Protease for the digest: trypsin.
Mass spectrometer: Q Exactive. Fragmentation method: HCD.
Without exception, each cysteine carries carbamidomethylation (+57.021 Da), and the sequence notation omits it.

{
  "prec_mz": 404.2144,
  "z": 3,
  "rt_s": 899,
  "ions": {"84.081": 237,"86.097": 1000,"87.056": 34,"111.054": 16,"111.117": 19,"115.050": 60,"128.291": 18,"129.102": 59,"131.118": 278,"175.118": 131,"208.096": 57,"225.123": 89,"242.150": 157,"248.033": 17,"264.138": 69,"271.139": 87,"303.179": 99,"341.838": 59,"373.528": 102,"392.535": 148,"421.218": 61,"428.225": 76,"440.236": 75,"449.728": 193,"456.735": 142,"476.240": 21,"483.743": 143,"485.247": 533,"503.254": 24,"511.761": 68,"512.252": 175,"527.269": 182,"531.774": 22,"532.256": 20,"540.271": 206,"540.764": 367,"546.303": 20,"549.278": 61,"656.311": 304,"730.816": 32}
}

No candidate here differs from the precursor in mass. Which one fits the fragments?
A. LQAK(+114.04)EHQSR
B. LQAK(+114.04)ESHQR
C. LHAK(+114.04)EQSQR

Best fit: B
Ion matches (b and y): 8 for A, 10 for B and 3 for C.

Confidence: 99%
Fragment matches:
86.097	imm(L/I)
175.118	y1
225.123	b2-NH3
242.150	b2
264.138	y4(2+)
303.179	y2
440.236	y3
449.728	y6(2+)
476.240	y7-H2O(2+)
485.247	y7(2+)
527.269	y4
540.271	y8-H2O(2+)
540.764	y8-NH3(2+)
549.278	y8(2+)
656.311	y5